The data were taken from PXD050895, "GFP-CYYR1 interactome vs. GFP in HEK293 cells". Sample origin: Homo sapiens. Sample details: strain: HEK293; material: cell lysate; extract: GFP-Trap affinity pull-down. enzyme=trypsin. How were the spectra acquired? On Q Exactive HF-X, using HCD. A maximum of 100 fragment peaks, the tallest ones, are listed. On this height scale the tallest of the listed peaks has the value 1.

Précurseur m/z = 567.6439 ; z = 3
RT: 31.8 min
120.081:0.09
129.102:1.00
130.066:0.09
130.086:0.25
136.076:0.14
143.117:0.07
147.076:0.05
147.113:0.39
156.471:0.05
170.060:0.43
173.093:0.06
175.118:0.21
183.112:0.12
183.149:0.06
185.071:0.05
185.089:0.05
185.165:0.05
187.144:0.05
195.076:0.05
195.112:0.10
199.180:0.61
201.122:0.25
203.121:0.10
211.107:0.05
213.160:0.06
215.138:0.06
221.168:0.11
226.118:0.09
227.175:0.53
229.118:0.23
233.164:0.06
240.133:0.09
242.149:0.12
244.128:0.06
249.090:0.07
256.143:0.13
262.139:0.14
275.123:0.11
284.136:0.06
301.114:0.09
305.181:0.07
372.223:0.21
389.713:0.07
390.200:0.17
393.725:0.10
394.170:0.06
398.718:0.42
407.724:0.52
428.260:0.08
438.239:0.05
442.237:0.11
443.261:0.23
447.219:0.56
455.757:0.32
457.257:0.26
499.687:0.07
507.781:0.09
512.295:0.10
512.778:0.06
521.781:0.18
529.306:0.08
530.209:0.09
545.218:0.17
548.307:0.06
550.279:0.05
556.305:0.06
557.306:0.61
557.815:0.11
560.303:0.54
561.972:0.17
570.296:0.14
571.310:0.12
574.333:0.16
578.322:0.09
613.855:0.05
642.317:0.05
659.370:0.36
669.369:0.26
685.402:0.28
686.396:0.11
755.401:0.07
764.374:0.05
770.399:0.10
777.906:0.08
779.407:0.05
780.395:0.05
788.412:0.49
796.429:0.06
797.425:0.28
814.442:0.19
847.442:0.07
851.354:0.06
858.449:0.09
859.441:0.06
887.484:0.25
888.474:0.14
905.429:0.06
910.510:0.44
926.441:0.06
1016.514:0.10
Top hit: RLGTEKEVEVIGGADK
Match probability: 99%
Modified residues: none; Elemental formula: C72H125N21O26; Monoisotopic mass: 1699.9105 Da; Mass error: -0.3 ppm; Intensity explained: 52%; Bonds covered: 11 of 15; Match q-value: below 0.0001; Source protein: Thymidine kinase, cytosolic (TK1, P04183); Neutral mass: 1699.910 Da; Residues the ladder does not order: R1-T4, G13-A14
Matched peaks: y(1)-H2O 129.102; y(1)-NH3 130.086; y(1) 147.113; int(VI-CO) 185.165; int(EV-CO) 201.122; int(EV-H2O) 211.107; int(VI) 213.160; int(EV) 229.118; y(2)-H2O 244.128; y(2) 262.139; int(GGAD) 301.114; y(4) 390.200; b(7)-H2O^2 398.718; b(7)^2 407.724; b(4) 428.260; y(5) 447.219; b(8)^2 457.257; b(9)-H2O^2 512.778; b(9)^2 521.781; a(5) 529.306; b(5) 557.306; y(6) 560.303; precursor-NH3^3 561.972; b(10)^2 571.310; y(7) 659.370; b(6) 685.402; y(8)-H2O 770.399; b(15)^2 777.906; y(8) 788.412; b(7)-H2O 796.429; b(7)-NH3 797.425; b(7) 814.442; y(9) 887.484; y(10) 1016.514